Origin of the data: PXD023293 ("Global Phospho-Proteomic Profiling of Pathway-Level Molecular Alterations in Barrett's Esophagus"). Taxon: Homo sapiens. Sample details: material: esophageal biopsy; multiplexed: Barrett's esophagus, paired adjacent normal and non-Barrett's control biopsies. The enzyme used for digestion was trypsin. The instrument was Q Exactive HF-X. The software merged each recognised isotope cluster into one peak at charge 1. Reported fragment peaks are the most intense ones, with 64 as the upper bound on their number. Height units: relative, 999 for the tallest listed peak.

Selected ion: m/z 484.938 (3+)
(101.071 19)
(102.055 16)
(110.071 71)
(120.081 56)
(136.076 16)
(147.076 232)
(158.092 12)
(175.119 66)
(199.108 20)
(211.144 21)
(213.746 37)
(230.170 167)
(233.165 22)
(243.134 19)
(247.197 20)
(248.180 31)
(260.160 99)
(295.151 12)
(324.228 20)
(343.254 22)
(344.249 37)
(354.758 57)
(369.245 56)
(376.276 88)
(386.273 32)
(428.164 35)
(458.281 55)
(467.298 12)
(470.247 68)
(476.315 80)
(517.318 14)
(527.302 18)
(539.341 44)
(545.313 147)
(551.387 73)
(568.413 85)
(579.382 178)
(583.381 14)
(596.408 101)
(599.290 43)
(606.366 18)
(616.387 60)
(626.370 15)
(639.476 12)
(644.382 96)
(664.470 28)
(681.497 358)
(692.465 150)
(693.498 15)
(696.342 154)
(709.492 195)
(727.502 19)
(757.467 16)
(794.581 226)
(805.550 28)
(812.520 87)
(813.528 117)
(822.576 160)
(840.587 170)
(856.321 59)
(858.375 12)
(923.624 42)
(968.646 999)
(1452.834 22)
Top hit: (tmt)-LDSVLPESAHR - 99%
Modifications: a TMT 6/10/11-plex tag on the N-terminus
Chemical formula: C60[13C]4H106N17[15N]O20
Share of listed intensity explained: 20%
Bonds covered: 8 of 10
Protein match: BPI fold-containing family B member 1 (BPIFB1, Q8TDL5)
Neutral mass: 1451.792 Da
Order not shown by the fragments: S8-H10
Fragment matches: Imm-E = 102.055, Imm-H = 110.071, y1-NH3 = 158.092, y1 = 175.119, tag ion = 230.170, y2-NH3 = 295.151, b1 = 343.254, b2 = 458.281, y4 = 470.247, a3 = 517.318, b3-H2O = 527.302, b3 = 545.313, y5 = 599.290, a4 = 616.387, b4-H2O = 626.370, b4 = 644.382, y6 = 696.342, b5 = 757.467